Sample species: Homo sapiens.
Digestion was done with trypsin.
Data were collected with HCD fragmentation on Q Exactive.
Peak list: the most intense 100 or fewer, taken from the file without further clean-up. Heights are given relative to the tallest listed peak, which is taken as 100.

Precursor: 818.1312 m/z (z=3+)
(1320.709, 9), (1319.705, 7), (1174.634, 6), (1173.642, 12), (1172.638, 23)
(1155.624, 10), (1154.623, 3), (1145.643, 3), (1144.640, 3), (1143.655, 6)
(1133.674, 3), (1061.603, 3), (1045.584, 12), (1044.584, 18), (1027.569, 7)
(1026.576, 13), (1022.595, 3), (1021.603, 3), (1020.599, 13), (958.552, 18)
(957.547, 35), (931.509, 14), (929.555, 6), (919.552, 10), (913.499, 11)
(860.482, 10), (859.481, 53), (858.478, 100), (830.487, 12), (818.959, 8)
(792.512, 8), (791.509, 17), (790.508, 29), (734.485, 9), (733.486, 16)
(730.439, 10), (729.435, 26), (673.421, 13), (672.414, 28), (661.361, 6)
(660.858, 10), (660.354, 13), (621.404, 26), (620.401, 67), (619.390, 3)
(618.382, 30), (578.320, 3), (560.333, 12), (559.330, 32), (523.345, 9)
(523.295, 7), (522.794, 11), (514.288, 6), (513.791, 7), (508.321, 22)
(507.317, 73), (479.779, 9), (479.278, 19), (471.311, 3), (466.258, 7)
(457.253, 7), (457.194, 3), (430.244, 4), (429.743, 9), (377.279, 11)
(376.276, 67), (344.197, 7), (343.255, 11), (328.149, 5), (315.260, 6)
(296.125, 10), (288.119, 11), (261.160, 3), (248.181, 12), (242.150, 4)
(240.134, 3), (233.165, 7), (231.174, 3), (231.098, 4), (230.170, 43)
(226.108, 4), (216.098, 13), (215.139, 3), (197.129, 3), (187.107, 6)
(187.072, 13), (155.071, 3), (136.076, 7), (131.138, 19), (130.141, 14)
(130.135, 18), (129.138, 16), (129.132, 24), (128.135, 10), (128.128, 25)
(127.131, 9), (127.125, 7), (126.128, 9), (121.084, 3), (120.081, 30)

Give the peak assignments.
376.276 [y(1)]; 507.317 [y(2)]; 620.401 [y(3)]; 733.486 [y(4)]; 790.508 [y(5)]; 919.552 [y(6)]; 1020.599 [y(7)]; 1133.674 [y(8)]; 343.255 [b(1)]; 559.330 [b(3)]; 672.414 [b(4)]; 729.435 [b(5)]; 858.478 [b(6)]; 957.547 [b(7)]; 1044.584 [b(8)]; 1172.638 [b(9)]; 1319.705 [b(10)]; 1026.576 [b(8)-H2O]; 1154.623 [b(9)-H2O]; 315.260 [a(1)]; 830.487 [a(6)]; 929.555 [a(7)]; 1144.640 [a(9)]; 187.072 [int(GE)]; 187.107 [int(VS)]; 197.129 [int(LT-H2O)]; 215.139 [int(LT)]; 216.098 [int(SQ)]; 231.098 [int(TE)]; 233.165 [int(FL-CO)]; 261.160 [int(FL)]; 288.119 [int(TEG)]; 120.081 [imm. F]; 230.170 [cleaved tag]; 126.128 [tag reporter]; 127.125 [tag reporter]; 127.131 [tag reporter]; 128.128 [tag reporter]; 128.135 [tag reporter]; 129.132 [tag reporter]; 129.138 [tag reporter]; 130.135 [tag reporter]; 130.141 [tag reporter]; 131.138 [tag reporter]; 121.084 [imm. F isotope]; 231.174 [cleaved tag isotope]; 377.279 [y(1) isotope]; 508.321 [y(2) isotope]; 560.333 [b(3) isotope]; 621.404 [y(3) isotope]; 673.421 [b(4) isotope]; 730.439 [b(5) isotope]; 734.485 [y(4) isotope]; 791.509 [y(5) isotope]; 792.512 [y(5) 2nd isotope]; 859.481 [b(6) isotope]; 860.482 [b(6) 2nd isotope]; 958.552 [b(7) isotope]; 1021.603 [y(7) isotope]; 1045.584 [b(8) isotope]; 1145.643 [a(9) isotope]; 1173.642 [b(9) isotope]; 1320.709 [b(10) isotope]

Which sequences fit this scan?
* [TMT6plex]-ITDIGEVSQFLTEGIIMK[TMT6plex]	0.99

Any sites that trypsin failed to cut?
No.

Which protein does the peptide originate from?
Hepatocyte growth factor receptor (MET, P08581), residues 1115 to 1132.

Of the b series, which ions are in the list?
b1, b3, b4, b5, b6, b7, b8, b9 and b10.